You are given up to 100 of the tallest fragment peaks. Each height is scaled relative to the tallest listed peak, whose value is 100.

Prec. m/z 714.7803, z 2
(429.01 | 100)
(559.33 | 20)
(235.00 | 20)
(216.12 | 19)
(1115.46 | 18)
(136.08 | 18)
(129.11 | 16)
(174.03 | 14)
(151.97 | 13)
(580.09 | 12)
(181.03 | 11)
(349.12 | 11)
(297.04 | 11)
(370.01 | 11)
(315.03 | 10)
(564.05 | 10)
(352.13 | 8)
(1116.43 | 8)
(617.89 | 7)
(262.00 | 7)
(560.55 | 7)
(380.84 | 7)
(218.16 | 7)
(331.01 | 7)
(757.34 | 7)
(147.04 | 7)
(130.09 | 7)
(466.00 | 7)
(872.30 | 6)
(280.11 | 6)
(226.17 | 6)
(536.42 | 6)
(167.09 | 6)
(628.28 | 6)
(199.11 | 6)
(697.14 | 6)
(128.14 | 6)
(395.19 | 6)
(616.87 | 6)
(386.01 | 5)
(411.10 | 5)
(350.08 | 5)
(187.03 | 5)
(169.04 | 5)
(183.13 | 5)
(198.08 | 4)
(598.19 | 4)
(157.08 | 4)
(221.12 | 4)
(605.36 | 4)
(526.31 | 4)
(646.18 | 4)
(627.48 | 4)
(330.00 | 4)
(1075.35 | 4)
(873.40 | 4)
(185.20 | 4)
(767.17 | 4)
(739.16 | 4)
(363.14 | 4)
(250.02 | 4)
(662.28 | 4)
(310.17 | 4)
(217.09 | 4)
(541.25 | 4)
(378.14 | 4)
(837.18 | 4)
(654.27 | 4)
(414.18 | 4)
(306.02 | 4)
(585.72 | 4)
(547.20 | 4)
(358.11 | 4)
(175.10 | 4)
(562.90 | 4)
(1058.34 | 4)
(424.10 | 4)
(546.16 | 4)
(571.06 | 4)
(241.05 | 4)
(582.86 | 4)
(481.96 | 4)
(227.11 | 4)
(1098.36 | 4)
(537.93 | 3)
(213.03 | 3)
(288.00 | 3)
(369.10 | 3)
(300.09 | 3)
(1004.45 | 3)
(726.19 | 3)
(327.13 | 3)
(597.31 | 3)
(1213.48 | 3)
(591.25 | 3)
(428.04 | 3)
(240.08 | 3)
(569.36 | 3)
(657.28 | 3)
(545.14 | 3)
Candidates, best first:
- SQGGEDES[Phospho]PLSDK	0.99
Formula: C53H86N15O29P | Calculated mass: 1427.5453 Da | Precursor error: +0.5 ppm | Intensity explained: 23% | From protein: Repressor of RNA polymerase III transcription MAF1 homolog (Maf1, Q9D0U6) | Organism: Mus musculus | Stretches of unproven order: S1-Q2, E5-S8, P9-L10
Peak assignments: y1 +K 147.04, y2 +D 262.00, y3 +S 349.12, y5 +PL 559.33, y11 1213.48, b2 +SQ 216.12, b4 +GG 330.00, y1-H2O 129.11, y6-H3PO4 628.28, y6-H3PO4 2+ 315.03, y7-H3PO4 757.34, y8-H3PO4 872.30, y10-H3PO4 1058.34, y11-H3PO4 1115.46, b2-H2O 198.08, b2-NH3 199.11, y8-H3PO4 isotope 873.40, y11-H3PO4 isotope 1116.43

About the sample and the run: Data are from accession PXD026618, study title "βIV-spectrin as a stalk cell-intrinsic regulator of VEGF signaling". Sample species: Mus musculus. Sample conditions: material: endothelial cells; extract: phosphopeptide enrichment, TiO2. Source instrument: Orbitrap Fusion Lumos. Fragment masses are of low resolution, good to about 0.5 m/z.